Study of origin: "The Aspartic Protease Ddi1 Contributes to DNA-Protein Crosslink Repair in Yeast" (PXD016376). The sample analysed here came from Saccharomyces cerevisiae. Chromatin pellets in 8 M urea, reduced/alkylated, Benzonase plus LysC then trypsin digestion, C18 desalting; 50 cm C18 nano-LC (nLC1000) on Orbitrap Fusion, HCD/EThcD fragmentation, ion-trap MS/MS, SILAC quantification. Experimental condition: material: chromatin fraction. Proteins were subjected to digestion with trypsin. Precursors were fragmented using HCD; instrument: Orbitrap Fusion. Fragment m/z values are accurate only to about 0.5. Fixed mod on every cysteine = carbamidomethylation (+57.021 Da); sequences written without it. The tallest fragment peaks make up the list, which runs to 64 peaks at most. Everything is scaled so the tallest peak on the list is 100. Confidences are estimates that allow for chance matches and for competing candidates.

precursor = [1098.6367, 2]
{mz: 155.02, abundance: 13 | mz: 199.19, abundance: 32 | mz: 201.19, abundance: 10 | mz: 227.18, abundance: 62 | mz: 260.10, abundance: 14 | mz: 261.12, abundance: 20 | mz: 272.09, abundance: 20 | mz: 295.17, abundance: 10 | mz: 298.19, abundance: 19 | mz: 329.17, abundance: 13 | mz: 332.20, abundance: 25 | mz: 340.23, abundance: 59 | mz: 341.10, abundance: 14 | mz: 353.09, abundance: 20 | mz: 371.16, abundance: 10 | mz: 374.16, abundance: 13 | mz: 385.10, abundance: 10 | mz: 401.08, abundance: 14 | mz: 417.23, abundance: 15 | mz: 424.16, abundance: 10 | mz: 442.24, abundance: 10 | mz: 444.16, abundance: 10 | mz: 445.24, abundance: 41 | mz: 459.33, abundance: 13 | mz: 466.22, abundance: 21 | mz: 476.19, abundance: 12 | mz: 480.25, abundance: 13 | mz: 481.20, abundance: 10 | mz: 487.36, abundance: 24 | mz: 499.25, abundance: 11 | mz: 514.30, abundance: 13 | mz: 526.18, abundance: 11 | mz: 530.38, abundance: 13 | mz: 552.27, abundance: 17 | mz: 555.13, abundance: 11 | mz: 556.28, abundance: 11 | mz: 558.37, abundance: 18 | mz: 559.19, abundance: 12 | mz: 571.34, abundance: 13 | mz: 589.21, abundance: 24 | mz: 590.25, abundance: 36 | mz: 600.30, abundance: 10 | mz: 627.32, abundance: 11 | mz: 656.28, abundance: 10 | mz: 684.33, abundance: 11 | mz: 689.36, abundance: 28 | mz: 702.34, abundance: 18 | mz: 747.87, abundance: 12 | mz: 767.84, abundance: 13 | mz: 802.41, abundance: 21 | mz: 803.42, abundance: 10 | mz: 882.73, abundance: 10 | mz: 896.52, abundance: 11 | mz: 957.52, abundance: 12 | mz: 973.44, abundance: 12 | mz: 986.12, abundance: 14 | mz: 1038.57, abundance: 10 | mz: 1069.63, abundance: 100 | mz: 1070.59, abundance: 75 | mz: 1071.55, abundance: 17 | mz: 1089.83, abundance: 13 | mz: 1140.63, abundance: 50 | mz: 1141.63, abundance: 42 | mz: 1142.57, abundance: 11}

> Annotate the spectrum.
  260.10 y2 +LK
  476.19 y4 +SE
  590.25 y5 +N
  689.36 y6 +V
  802.41 y7 +I
  1069.63 y10 +PGL
  1140.63 y11 +A
  747.87 y15 2+
  227.18 b2 +II
  340.23 b3 +L
  487.36 b4 +F
  558.37 b5 +A
  702.34 b7 +SG
  957.52 b10 +PGT
  371.16 y3-H2O
  627.32 b6-H2O
  684.33 b7-H2O
  1038.57 b11-H2O
  199.19 a2
  459.33 a4
  530.38 a5
  1089.83 p-H2O 2+
  803.42 y7 isotope
  1070.59 y10 isotope
  1141.63 y11 isotope

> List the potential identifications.
IILFASGPGTVAPGLIVNSELK
How sure: 0.99

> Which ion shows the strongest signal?
You are looking at y10 at m/z 1069.63, which corresponds to the last 10 residues (PGLIVNSELK), charge 1+.

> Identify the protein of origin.
Protein transport protein SEC23 (SEC23, P15303), residues 284 to 305.

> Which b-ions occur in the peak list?
b2, b3, b4, b5, b7 and b10.

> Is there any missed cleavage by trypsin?
None were missed.